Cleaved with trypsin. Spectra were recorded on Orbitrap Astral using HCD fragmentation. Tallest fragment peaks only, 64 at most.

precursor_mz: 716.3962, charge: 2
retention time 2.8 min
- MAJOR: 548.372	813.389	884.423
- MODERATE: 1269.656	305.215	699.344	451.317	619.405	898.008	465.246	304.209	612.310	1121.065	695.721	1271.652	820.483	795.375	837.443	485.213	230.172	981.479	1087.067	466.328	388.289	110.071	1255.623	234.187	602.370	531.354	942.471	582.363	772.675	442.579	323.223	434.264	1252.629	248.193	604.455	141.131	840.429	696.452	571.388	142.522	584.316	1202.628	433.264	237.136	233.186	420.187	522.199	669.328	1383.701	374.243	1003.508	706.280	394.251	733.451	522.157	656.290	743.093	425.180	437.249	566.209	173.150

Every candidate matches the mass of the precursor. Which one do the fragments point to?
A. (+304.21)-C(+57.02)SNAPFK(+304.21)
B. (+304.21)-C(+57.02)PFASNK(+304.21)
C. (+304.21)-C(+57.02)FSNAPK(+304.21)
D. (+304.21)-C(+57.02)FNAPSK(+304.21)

(+304.21)-C(+57.02)FSNAPK(+304.21), listed as C. Count of matched b and y ions: 3 for A, 3 for B, 11 for C and 5 for D.

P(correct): 0.99
Annotated peaks:
305.215 tag ion
420.187 int. FSNA
437.249 a1
451.317 y1
465.246 b1
531.354 y2-NH3
548.372 y2
584.316 a2
612.310 b2
619.405 y3
699.344 b3
733.451 y4
795.375 b4-H2O
813.389 b4
820.483 y5
884.423 b5
981.479 b6